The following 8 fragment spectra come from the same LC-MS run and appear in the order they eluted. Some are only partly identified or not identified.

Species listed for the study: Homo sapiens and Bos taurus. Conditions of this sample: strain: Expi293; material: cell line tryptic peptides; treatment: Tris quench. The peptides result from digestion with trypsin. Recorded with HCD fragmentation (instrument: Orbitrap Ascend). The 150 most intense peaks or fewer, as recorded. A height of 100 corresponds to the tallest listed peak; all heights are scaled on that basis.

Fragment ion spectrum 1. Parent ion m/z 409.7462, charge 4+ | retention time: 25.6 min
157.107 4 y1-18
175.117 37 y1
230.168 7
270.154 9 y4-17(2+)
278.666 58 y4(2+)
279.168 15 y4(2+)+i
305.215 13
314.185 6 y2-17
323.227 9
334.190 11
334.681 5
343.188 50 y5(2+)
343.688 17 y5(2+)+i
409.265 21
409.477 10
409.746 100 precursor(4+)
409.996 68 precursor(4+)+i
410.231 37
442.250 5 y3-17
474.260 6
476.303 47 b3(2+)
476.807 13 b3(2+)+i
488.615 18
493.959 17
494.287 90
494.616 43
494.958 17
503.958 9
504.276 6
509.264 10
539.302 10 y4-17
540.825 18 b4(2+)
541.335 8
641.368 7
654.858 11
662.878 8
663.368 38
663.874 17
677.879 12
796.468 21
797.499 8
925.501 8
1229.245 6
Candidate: [TMTpro]-VK[TMTpro]DEPQRR
Estimated probability: 75%
Precursor neutral mass: 1634.956 Da

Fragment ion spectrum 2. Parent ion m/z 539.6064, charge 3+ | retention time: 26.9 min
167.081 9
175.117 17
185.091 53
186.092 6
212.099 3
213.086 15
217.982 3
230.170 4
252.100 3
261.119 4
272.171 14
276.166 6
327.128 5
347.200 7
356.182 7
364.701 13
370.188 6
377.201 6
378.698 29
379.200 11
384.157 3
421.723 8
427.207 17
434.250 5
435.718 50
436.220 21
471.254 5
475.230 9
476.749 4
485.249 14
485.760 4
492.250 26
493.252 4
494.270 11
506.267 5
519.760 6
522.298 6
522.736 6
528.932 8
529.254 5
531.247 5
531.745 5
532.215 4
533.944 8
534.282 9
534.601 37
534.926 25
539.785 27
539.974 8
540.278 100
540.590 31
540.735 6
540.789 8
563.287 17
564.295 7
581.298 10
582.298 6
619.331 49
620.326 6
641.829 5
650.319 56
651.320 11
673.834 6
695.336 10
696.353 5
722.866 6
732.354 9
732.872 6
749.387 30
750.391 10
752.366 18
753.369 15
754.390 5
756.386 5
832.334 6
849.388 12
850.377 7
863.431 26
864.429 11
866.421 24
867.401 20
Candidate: no peptide assigned
Precursor neutral mass: 1615.797 Da

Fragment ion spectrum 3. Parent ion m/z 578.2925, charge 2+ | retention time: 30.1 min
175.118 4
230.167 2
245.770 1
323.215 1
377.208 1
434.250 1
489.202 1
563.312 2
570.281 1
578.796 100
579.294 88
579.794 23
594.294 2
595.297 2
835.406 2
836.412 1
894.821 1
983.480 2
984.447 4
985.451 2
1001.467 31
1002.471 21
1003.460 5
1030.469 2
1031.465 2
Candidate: none found
Precursor neutral mass: 1154.570 Da

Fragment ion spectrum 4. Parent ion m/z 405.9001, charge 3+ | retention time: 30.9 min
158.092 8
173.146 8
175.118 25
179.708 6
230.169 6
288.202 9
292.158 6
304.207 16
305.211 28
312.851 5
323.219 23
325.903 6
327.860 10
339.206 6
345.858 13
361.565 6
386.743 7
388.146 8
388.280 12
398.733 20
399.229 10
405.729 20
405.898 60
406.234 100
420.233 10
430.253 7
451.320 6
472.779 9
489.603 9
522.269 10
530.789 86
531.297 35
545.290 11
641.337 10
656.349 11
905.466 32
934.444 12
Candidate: not identified
Precursor neutral mass: 1214.678 Da

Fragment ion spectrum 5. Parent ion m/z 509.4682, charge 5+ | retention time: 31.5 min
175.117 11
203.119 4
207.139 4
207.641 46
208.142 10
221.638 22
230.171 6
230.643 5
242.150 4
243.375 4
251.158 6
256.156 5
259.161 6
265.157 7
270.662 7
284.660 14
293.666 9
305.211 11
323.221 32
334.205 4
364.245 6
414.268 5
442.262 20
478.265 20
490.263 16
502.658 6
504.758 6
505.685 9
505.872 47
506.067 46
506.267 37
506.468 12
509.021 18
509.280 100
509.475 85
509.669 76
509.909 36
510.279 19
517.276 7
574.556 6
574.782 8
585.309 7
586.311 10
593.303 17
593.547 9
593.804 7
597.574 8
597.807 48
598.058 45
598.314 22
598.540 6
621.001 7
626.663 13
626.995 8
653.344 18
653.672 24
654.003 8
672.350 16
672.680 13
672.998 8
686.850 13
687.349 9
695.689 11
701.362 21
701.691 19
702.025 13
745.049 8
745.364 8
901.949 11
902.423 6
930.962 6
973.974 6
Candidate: no confident match
Precursor neutral mass: 2542.305 Da

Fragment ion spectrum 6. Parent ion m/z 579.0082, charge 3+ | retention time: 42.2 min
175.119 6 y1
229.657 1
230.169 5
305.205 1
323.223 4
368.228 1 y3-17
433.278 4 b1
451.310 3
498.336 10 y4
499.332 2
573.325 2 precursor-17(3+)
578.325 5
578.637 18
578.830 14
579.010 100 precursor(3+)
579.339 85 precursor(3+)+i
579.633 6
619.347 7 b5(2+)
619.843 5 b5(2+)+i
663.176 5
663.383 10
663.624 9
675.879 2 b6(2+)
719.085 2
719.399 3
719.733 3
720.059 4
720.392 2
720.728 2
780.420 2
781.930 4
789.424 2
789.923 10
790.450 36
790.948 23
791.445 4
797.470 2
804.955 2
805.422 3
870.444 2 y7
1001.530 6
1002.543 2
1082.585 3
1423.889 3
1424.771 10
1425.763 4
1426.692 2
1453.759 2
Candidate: [TMTpro]-QK[TMTpro]PC[Carbamidomethyl]DLPLR
Estimated probability: 80%
Precursor neutral mass: 1734.003 Da

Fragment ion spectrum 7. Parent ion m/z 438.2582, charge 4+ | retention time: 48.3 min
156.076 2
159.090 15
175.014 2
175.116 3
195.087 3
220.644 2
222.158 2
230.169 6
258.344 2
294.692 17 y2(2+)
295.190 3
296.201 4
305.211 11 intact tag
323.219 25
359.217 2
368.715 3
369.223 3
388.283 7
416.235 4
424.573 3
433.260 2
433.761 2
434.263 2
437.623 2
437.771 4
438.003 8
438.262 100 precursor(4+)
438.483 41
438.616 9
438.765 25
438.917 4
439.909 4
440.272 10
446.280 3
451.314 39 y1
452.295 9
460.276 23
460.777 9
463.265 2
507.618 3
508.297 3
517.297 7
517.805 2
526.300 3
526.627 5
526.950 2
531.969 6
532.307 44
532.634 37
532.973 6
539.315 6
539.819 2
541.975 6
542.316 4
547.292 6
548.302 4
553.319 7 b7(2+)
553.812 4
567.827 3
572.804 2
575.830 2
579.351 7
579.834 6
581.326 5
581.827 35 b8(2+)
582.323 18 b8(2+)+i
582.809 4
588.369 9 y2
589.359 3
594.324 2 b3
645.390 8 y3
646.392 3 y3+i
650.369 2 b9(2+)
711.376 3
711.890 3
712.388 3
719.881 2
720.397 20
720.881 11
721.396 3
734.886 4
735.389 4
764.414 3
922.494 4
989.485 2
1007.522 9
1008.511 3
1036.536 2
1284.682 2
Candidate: [TMTpro]-TGMLELRGHK[TMTpro]
Estimated probability: 25%
Precursor neutral mass: 1749.004 Da

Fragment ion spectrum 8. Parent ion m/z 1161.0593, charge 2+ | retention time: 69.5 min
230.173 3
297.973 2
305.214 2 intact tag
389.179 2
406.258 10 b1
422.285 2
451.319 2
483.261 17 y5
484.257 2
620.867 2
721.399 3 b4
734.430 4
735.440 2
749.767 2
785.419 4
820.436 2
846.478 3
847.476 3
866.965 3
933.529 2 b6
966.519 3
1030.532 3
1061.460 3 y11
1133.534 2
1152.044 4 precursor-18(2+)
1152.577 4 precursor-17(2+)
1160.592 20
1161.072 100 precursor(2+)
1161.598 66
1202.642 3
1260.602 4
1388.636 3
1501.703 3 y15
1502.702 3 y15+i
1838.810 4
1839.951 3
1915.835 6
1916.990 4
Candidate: [TMTpro]-TPMSVLQQAGGSMMDGPGPR
Estimated probability: 80%
Precursor neutral mass: 2320.104 Da